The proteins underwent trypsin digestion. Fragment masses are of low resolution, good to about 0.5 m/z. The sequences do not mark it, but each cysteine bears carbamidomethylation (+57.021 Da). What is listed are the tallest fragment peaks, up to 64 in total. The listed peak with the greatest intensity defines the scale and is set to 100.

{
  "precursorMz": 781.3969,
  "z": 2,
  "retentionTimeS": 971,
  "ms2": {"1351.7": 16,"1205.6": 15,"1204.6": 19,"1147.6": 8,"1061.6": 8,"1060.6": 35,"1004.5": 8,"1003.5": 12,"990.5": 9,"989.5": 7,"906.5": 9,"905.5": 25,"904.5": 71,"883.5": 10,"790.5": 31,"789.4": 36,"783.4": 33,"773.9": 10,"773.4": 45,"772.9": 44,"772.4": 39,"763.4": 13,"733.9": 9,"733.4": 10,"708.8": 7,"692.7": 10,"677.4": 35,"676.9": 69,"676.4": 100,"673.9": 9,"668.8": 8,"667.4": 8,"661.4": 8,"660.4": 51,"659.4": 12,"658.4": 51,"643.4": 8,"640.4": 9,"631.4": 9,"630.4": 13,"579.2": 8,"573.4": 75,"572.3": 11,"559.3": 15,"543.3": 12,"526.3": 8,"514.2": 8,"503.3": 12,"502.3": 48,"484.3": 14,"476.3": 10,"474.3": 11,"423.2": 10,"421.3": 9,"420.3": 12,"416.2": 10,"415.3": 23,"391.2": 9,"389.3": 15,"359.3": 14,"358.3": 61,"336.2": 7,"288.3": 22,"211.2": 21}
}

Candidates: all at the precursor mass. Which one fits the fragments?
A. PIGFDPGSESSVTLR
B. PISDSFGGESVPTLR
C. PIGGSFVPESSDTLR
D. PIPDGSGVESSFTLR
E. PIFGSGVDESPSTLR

The answer is E, PIFGSGVDESPSTLR. Matched ions (b and y): 7 for A, 5 for B, 10 for C, 7 for D and 21 for E.

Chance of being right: 99%
Identified fragments: 676.4: y13^2, 573.4: y5, 904.5: y8, 358.3: b3, 658.4: b7, 660.4: y6, 502.3: b5, 773.4: b8, 772.4: precursor-H2O^2, 789.4: y7, 1060.6: y10, 905.5: y8 13C, 415.3: b4, 288.3: y2, 211.2: b2, 1204.6: y12, 1351.7: y13, 1205.6: y12 13C, 559.3: b6, 389.3: y3, 359.3: b3 13C, 484.3: b5-H2O, 630.4: a7, 659.4: b7 13C, 1003.5: y9, 503.3: b5 13C, 474.3: a5, 476.3: y4, 640.4: b7-H2O, 1147.6: y11, 1004.5: y9 13C, 1061.6: y10 13C, 643.4: y6-NH3, 661.4: y6 13C, 667.4: y13-H2O^2, 989.5: b10